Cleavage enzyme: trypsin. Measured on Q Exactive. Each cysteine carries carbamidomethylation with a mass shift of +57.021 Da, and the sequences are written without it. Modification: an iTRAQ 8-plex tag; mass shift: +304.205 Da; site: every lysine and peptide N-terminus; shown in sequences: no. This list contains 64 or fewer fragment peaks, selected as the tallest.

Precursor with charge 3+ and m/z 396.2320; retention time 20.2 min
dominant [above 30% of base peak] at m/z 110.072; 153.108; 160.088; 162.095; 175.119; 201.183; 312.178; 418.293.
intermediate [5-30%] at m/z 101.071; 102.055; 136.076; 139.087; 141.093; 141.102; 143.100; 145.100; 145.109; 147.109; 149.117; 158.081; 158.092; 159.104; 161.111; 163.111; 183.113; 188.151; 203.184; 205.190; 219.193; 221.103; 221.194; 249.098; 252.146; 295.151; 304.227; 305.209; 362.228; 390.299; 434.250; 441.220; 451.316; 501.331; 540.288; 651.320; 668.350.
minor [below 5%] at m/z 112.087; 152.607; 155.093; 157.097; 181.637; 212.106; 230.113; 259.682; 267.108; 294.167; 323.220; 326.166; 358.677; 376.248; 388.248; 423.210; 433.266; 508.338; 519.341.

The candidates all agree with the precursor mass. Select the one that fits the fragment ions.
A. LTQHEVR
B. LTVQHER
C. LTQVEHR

(C)
Match counts for b and y ions: 5 for A, 5 for B and 7 for C.

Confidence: 99%
Peak assignments: {"y1": 175.119, "imm. H": 110.072, "y2": 312.178, "b1": 418.293, "y4": 540.288, "y3": 441.220, "imm. Q": 101.071, "b2-H2O": 501.331, "y5-NH3": 651.320, "y1-NH3": 158.092, "a1": 390.299, "imm. E": 102.055, "y5": 668.350, "y2-NH3": 295.151, "y3-H2O": 423.210, "imm. R-NH3": 112.087, "b2": 519.341, "y5-NH3++": 326.166, "y2-H2O": 294.167, "y3-H2O++": 212.106}